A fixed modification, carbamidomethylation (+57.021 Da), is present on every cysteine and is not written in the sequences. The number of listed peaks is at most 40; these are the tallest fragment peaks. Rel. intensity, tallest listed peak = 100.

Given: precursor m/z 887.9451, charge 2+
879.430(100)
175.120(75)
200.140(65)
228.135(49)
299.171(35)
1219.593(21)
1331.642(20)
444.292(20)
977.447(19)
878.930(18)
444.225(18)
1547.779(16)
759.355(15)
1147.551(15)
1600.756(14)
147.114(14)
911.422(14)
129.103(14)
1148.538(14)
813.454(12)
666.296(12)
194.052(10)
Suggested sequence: RTGESVEMSPQEAVVR (prob. 0.90)
Modifications: none
Elemental formula: C72H123N23O27S
Explained intensity: 53%
Source protein: Proline--tRNA ligase (proS, A1B1L0)
Protein positions: 422-437
Protein's organism: Paracoccus denitrificans
Precursor neutral mass: 1773.876 Da
Labelled peaks:
y1 175.120
b4 444.225
y4 444.292
b12^2 666.296
b7 759.355
precursor-H2O^2 878.930
precursor-NH3^2 879.430
b9 977.447
y12 1331.642
b15 1600.756

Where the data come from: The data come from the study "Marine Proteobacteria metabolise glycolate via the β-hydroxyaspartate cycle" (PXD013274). Sample origin: Paracoccus denitrificans PD1222. Sample details: strain: PD1222; material: cells; time: mid-exponential phase; extract: SDS lysate, tryptic peptides (SP3). The proteins underwent trypsin digestion. Instrument of acquisition: Q Exactive.